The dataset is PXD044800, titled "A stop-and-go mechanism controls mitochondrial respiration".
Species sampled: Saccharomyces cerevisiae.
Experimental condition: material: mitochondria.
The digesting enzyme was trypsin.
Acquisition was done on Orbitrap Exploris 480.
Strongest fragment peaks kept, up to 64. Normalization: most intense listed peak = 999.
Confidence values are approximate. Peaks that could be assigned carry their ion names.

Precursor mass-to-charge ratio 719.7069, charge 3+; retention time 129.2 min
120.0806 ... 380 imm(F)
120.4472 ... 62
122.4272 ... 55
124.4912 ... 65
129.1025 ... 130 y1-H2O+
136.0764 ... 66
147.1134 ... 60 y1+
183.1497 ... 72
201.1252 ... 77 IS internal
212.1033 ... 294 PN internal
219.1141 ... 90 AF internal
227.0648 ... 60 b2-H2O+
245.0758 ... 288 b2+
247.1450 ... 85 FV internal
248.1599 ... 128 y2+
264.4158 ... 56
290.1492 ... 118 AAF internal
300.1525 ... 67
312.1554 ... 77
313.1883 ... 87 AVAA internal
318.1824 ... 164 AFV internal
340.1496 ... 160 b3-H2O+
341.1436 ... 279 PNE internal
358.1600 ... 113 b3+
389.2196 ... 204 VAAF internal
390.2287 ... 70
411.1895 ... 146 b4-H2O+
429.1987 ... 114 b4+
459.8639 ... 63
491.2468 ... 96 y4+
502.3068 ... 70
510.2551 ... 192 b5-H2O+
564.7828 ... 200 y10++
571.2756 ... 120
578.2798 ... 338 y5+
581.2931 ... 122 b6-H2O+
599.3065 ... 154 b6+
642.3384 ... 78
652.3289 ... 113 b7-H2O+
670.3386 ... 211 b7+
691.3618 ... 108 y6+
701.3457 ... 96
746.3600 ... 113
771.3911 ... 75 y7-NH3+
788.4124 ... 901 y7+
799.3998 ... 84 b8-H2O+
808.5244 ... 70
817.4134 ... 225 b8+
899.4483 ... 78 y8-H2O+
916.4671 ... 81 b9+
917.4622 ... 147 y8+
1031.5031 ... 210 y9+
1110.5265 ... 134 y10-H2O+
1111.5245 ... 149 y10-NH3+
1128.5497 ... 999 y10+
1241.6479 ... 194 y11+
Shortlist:
1) EDIAVAAFVLPNEPISNETK (high)
Modifications: none
Bonds covered: 16 of 19
From protein: Mitochondrial nuclease (NUC1, P08466)
Taxon: Saccharomyces cerevisiae
Precursor neutral mass: 2156.099 Da
Order not shown by the fragments: E1-D2, V5-A6, N17-E18